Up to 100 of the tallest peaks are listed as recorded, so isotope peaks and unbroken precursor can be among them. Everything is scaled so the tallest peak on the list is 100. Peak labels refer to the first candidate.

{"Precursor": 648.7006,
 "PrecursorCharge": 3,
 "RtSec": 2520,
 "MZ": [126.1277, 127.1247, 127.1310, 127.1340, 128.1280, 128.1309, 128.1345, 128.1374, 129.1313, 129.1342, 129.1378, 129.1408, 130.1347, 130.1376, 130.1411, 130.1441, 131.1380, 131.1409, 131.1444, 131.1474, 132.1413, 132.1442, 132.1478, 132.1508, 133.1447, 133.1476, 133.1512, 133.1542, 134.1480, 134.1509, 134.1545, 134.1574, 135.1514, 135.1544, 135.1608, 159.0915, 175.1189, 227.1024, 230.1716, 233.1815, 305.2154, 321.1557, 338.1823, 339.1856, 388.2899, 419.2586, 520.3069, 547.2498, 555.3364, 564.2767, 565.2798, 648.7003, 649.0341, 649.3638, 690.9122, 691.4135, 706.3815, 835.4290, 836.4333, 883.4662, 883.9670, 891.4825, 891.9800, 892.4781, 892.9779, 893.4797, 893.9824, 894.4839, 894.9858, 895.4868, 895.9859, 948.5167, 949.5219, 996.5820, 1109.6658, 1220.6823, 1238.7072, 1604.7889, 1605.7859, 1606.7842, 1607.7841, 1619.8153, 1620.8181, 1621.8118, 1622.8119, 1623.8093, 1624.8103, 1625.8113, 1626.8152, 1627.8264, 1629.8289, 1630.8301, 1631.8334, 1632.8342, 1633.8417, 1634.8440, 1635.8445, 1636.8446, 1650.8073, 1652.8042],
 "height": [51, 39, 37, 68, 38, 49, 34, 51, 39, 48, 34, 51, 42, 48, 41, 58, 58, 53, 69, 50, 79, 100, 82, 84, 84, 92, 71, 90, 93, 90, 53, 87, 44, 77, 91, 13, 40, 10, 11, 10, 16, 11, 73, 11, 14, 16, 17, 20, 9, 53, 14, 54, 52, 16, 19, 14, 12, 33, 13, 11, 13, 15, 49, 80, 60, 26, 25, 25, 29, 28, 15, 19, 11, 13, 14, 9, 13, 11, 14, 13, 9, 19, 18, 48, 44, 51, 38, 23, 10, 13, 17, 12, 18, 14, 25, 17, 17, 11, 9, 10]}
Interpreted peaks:
m/z 175.1189: y1
m/z 338.1823: y2
m/z 564.2767: y4
m/z 996.5820: y5
m/z 1109.6658: y6
m/z 555.3364: y6++
m/z 1238.7072: y7
m/z 419.2586: b1
m/z 520.3069: b2
m/z 706.3815: b3
m/z 835.4290: b4
m/z 948.5167: b5
m/z 690.9122: b6++
m/z 321.1557: y2-NH3
m/z 547.2498: y4-NH3
m/z 648.7003: p+++
m/z 227.1024: int. PE
m/z 159.0915: immonium W
m/z 305.2154: whole tag
m/z 126.1277: reporter ion
m/z 127.1247: reporter ion
m/z 127.1310: reporter ion
m/z 127.1340: reporter ion
m/z 128.1280: reporter ion
m/z 128.1309: reporter ion
m/z 128.1345: reporter ion
m/z 128.1374: reporter ion
m/z 129.1313: reporter ion
m/z 129.1342: reporter ion
m/z 129.1378: reporter ion
m/z 129.1408: reporter ion
m/z 130.1347: reporter ion
m/z 130.1376: reporter ion
m/z 130.1411: reporter ion
m/z 130.1441: reporter ion
m/z 131.1380: reporter ion
m/z 131.1409: reporter ion
m/z 131.1444: reporter ion
m/z 131.1474: reporter ion
m/z 132.1413: reporter ion
m/z 132.1442: reporter ion
m/z 132.1478: reporter ion
m/z 132.1508: reporter ion
m/z 133.1447: reporter ion
m/z 133.1476: reporter ion
m/z 133.1512: reporter ion
m/z 133.1542: reporter ion
m/z 134.1480: reporter ion
m/z 134.1509: reporter ion
m/z 134.1545: reporter ion
m/z 134.1574: reporter ion
m/z 135.1514: reporter ion
m/z 135.1544: reporter ion
m/z 135.1608: reporter ion
m/z 339.1856: y2 iso1
m/z 565.2798: y4 iso1
m/z 649.0341: p+++ iso1
m/z 649.3638: p+++ iso2
m/z 691.4135: b6++ iso1
m/z 836.4333: b4 iso1
m/z 949.5219: b5 iso1
Top candidate: [TMTpro]-NTWELK[TMTpro]PEYR, high, 99%
Formula: C77[13C]14H140N18[15N]4O24
Theoretical neutral mass: 1943.0762 Da
Mass error: +1.9 ppm
Backbone bonds with an ion: 8 of 9
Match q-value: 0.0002
Protein match: General transcription factor IIF subunit 2 (GTF2F2, P13984)
Observed mass: 1943.080 Da
Order taken from the database: P7-E8

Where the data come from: The sample was prepared from Homo sapiens. The sample: material: cells. Digestion protease: trypsin. The fragments were produced by HCD.